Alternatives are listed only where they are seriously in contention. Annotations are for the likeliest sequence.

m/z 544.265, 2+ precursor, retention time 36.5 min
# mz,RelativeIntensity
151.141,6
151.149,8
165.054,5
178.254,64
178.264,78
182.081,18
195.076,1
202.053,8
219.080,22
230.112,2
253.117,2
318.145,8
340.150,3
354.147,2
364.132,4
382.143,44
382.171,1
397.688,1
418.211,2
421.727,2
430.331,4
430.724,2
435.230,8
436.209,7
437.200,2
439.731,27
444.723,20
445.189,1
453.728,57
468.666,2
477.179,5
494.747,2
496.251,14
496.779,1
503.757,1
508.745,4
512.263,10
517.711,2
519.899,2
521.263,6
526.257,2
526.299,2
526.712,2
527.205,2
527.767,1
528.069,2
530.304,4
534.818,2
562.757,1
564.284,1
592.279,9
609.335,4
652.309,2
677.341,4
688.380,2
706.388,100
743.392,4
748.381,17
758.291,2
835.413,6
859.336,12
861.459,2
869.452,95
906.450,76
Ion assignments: 182.081 y1; 253.117 y2; 340.150 y3; 496.251 y4; 609.335 y5; 706.388 y6; 869.452 y7; 435.230 y7(2+); 508.745 y8(2+); 219.080 b2; 382.143 b3; 592.279 b5; 748.381 b6; 835.413 b7; 418.211 b7(2+); 906.450 b8; 453.728 b8(2+); 688.380 y6-H2O; 318.145 b3-CH4SO; 364.132 b3-H2O; 444.723 b8-H2O(2+); 354.147 a3; 564.284 a5; 512.263 parent-CH4SO(2+)
Best hit: AM(ox)YPIRSAY
Confidence: 99%
Intensity explained: 65%; Cleavages seen: 8 of 8; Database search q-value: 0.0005; Precursor neutral mass: 1086.515 Da; Order not shown by the fragments: none

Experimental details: Biological source: Homo sapiens. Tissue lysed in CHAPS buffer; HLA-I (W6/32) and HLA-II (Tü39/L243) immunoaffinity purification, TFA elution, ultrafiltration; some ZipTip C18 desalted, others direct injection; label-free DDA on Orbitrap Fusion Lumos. Recorded for this sample: material: brain tumor tissue; clinical group: medulloblastoma; extract: HLA class I immunoprecipitation (W6/32). Enzyme field: none; sample not digested. Peptides were fragmented with CID and the spectra were recorded on Orbitrap Fusion Lumos.